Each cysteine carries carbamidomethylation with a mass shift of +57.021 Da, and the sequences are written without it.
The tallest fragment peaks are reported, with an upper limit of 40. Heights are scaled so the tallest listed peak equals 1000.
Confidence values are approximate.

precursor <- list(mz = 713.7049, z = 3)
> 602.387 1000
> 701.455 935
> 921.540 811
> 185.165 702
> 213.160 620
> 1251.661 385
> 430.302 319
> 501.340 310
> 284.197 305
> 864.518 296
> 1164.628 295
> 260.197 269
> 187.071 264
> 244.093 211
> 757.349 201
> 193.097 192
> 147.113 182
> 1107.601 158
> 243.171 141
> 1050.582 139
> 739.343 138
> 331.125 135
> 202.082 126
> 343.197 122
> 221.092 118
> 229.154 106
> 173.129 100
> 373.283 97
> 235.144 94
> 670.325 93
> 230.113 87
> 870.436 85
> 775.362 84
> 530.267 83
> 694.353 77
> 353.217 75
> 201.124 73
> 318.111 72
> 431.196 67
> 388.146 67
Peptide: VLAMDGTSISGGEGYVTAGLLK (very strong, 99%)
Mods: none
Precursor error: -0.0 ppm
Bond coverage: 17 of 21
From protein: Patatin-like phospholipase family protein (MXAN_4295, Q1D4F3)
Observed mass: 2138.093 Da
Interpreted peaks:
- y(1) +K, 147.113
- y(2) +L, 260.197
- y(3) +L, 373.283
- y(4) +G, 430.302
- y(5) +A, 501.340
- y(6) +T, 602.387
- y(7) +V, 701.455
- y(8) +Y, 864.518
- y(9) +G, 921.540
- y(10) +E, 1050.582
- y(11) +G, 1107.601
- y(12) +G, 1164.628
- y(13) +S, 1251.661
- b(2) +VL, 213.160
- b(3) +A, 284.197
- b(5) +MD, 530.267
- b(8) +GTS, 775.362
- y(2)-NH3, 243.171
- b(7)-H2O, 670.325
- b(8)-H2O, 757.349
- b(9)-H2O, 870.436
- a(2), 185.165
- internal-SI-CO, 173.129
- internal-GE, 187.071
- internal-GY-CO, 193.097
- internal-SI, 201.124
- internal-SGG, 202.082
- internal-GY, 221.092
- internal-TAG, 230.113
- internal-GGE, 244.093
- internal-AMD, 318.111
- internal-SGGE, 331.125
- internal-TAGL, 343.197
- internal-LAMD, 431.196

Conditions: Organism: Myxococcus xanthus DK 1622. Recorded for this sample: strain: DK1622 derivative. The digestion used trypsin. Instrument: Q Exactive.